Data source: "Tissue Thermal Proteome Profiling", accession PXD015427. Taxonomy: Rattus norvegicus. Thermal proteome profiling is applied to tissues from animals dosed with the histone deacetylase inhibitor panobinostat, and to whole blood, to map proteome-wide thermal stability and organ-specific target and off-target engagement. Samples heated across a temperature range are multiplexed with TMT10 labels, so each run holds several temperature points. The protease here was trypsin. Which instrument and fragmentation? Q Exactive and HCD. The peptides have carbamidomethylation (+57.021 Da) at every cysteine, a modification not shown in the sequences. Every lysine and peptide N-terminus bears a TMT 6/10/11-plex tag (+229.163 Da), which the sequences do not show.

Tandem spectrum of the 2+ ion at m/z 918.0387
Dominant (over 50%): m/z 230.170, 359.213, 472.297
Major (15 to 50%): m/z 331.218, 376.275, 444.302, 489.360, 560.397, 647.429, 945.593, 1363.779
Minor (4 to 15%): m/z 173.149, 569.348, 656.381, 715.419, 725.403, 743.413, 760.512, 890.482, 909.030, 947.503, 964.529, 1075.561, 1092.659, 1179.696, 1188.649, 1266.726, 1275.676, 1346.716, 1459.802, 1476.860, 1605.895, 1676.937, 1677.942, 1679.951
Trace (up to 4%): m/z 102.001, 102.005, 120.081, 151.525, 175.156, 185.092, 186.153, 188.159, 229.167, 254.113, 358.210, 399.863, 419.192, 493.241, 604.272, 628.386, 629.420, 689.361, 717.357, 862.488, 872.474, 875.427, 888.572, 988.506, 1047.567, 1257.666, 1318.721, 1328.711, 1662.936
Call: ELPSSFGQLSALK
Estimated confidence: very strong, 99%
Theoretical neutral mass: 1834.0606 Da | Mass error: +1.2 ppm | Intensity explained: 88% | Bonds covered: 12 of 12 | Source protein: Leucine-rich repeat-containing protein 57 (Lrrc57, Q5FVI3) | Stretches of unproven order: none
Peak assignments: 376.28 = y(1), 489.36 = y(2), 560.40 = y(3), 647.43 = y(4), 760.51 = y(5), 888.57 = y(6), 945.59 = y(7), 1092.66 = y(8), 1179.70 = y(9), 1266.73 = y(10), 1363.78 = y(11), 1476.86 = y(12), 359.21 = b(1), 472.30 = b(2), 569.35 = b(3), 656.38 = b(4), 743.41 = b(5), 890.48 = b(6), 947.50 = b(7), 1075.56 = b(8), 1188.65 = b(9), 1275.68 = b(10), 1346.72 = b(11), 1459.80 = b(12), 629.42 = y(4)-18, 725.40 = b(5)-18, 872.47 = b(6)-18, 1257.67 = b(10)-18, 1328.71 = b(11)-18, 331.22 = a(1), 444.30 = a(2), 628.39 = a(4), 715.42 = a(5), 862.49 = a(6), 1047.57 = a(8), 1318.72 = a(11), 909.03 = prec-18^2, 185.09 = int PS, 419.19 = int PSSF, 604.27 = int PSSFGQ, 120.08 = imm(F), 230.17 = intact tag